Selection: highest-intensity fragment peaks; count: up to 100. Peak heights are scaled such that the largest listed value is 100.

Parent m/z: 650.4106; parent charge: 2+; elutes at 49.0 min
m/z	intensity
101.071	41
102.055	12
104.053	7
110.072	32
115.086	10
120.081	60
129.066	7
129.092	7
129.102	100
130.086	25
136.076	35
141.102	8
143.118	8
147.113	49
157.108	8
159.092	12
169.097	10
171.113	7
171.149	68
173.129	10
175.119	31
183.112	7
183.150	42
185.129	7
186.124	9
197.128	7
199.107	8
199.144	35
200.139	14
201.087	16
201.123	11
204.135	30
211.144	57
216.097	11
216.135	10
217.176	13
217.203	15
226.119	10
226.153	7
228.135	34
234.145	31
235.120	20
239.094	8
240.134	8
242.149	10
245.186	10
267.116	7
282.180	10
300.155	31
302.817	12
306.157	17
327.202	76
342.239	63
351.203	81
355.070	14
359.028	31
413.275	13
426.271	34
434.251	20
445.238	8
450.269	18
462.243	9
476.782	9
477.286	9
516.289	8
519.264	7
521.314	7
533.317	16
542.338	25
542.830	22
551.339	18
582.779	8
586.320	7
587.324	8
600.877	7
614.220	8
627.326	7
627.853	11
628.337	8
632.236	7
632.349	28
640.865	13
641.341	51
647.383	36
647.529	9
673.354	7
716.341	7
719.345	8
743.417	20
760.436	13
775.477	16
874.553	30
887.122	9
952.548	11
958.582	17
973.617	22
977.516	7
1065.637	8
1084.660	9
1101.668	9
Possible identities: {"VVQVVKPHAPLI": "firm, 99%"}
Calculated monoisotopic mass: 1298.8074 Da; Precursor error: -0.6 ppm; Explained intensity: 32%; Backbone bonds with an ion: 9 of 11; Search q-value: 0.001; Peptide ends: one end was not made by the enzyme; Order not shown by the fragments: P7-H8
Peaks accounted for:
101.07	Imm-Q
110.07	Imm-H
171.15	a2
199.14	b2
245.19	y2
282.18	int. APL
306.16	int. PHA
327.20	b3
342.24	y3
413.28	y4
426.27	b4
434.25	int. KPHA
516.29	int. PHAPL
542.83	y10-NH3^2
551.34	y10^2
600.88	y11^2
647.38	y6
775.48	y7
874.55	y8
958.58	b9
973.62	y9
1084.66	y10-NH3
1101.67	y10

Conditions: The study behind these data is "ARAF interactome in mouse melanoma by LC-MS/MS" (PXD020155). Organism(s): Mus musculus. Sample details: strain: NRAS-mutated mouse melanoma cells; material: cultured melanoma cells; medium: HAM F-12 with 10% fetal bovine serum; extract: anti-ARAF immunoprecipitation, on-bead tryptic digest. Proteolysis: trypsin. Mass spectrometer Q Exactive HF-X, fragmentation HCD.